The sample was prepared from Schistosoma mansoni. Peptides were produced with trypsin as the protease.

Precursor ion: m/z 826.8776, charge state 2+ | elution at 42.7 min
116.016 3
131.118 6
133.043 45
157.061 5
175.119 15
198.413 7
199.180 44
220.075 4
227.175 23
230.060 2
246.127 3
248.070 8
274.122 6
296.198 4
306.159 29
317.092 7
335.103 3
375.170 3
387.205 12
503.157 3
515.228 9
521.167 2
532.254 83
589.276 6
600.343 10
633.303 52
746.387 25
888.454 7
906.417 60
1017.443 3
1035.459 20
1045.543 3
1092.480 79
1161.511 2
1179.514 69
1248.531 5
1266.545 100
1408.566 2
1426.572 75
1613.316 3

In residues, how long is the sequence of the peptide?
A total of 14 residues.

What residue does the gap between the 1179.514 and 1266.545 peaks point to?
Peak-to-peak difference 87.031; matches serine (S), residue mass 87.032.

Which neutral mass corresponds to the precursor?
By the relation M = (m/z − 1.00728) × 2, M is 1651.741 Da.

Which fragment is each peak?
y1 +R = 175.119, y2 +M = 306.159, y4 +PE = 532.254, y5 +T = 633.303, y6 +I = 746.387, y7 +C(+57.02) = 906.417, y8 +E = 1035.459, y9 +G = 1092.480, y10 +S = 1179.514, y11 +S = 1266.545, y12 +C(+57.02) = 1426.572, b2 +IL = 227.175, b3 +C(+57.02) = 387.205, y4-NH3 = 515.228, y8-H2O = 1017.443, y10-H2O = 1161.511, y11-H2O = 1248.531, y12-H2O = 1408.566, a2 = 199.180, internal C(+57.02)S-CO = 220.075, internal C(+57.02)S-H2O = 230.060, internal LC(+57.02)-CO = 246.127, internal C(+57.02)S = 248.070, internal LC(+57.02) = 274.122, internal C(+57.02)SS-H2O = 317.092, internal C(+57.02)SS = 335.103, internal C(+57.02)IT = 375.170, imm C(cam) = 133.043

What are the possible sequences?
ILC(+57.02)SSGEC(+57.02)ITPEMR (confident)

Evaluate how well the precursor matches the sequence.
A theoretical m/z of 826.8757 puts the error at +2.3 ppm.

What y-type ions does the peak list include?
y1, y2, y4, y5, y6, y7, y8, y9, y10, y11 and y12.

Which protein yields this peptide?
Basement membrane-specific heparan sulfate proteoglycan core protein (A0A5K4FGK9), residues 841 to 854 (shared; other genes: 3).

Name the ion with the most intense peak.
Ion: y11. m/z: 1266.545. Corresponds to the last 11 residues (SSGECITPEMR), charge 1+.